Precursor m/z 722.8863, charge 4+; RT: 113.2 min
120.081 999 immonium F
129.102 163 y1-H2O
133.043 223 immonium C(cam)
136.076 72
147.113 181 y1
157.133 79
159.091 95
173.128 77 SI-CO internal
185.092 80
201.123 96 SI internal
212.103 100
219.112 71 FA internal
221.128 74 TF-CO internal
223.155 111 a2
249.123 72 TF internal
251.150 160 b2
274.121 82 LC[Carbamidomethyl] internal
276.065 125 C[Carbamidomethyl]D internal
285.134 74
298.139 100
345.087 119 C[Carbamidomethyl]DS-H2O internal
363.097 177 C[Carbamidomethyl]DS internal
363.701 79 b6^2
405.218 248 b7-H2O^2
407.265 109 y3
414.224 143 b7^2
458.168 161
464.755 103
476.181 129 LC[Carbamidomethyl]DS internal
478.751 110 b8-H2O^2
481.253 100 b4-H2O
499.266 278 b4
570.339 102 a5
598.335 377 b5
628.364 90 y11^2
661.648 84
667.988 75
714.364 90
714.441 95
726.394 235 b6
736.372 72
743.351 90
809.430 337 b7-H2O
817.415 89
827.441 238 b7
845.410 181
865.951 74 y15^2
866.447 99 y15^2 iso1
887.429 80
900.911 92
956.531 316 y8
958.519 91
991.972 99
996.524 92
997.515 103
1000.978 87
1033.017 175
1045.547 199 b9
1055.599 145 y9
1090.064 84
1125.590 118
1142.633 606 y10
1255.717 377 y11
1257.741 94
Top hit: HITFVQTFALC[Carbamidomethyl]DSIISVNQGHLFLK [confident, 99%]
PTMs: carbamidomethylation on C11
Formula: C133H206N34O36S
Calculated mass: 2887.5055 Da
Precursor mass error: +3.7 ppm
Residues whose order the peaks leave open: H1-I2, T3-F4, F8-A9, C11-I14, N18-L22, F23-L24

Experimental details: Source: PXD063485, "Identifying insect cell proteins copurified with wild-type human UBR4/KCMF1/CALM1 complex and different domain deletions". The sample material stems from Trichoplusia ni. Recorded for this sample: strain: High Five cells; material: purified recombinant human UBR4/KCMF1/CALM1 complex with copurified insect proteins; extract: HisTrap affinity and size-exclusion purification. The proteins underwent trypsin digestion. The instrument was Orbitrap Exploris 480, and the fragmentation method was HCD.